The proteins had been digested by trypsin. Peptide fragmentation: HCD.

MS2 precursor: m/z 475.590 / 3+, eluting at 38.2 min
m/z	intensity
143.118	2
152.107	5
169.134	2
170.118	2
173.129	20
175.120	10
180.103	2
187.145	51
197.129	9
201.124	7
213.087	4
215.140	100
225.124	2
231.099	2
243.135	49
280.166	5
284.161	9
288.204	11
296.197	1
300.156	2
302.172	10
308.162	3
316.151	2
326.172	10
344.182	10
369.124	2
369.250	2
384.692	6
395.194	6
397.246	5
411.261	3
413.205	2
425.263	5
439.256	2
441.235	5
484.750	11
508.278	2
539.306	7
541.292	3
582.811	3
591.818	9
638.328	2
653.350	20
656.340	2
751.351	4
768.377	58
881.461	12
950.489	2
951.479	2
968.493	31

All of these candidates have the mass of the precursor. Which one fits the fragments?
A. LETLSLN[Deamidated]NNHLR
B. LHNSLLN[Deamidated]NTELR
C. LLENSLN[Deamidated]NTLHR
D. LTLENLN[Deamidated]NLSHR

A, LETLSLN[Deamidated]NNHLR.

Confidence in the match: 0.98
What each peak is: a2+ (215.140) | y6+ (768.377) | b2+ (243.135) | y8+ (968.493) | y5+ (653.350) | int LS-CO (173.129) | y7+ (881.461) | y8++ (484.750) | y2+ (288.204) | y1+ (175.120) | b3-H2O+ (326.172) | int TLS (302.172) | b3+ (344.182) | int TLS-H2O (284.161) | y10++ (591.818) | int LS (201.124) | y4+ (539.306) | y6++ (384.692) | y3+ (425.263) | y7++ (441.235) | y6-NH3+ (751.351) | int ET-H2O (213.087) | y9++ (541.292) | y10-H2O++ (582.811) | int SLN[Deamidated] (316.151) | y11++ (656.340) | int ET (231.099) | y8-H2O+ (950.489) | b4-H2O+ (439.256) | b2-H2O+ (225.124)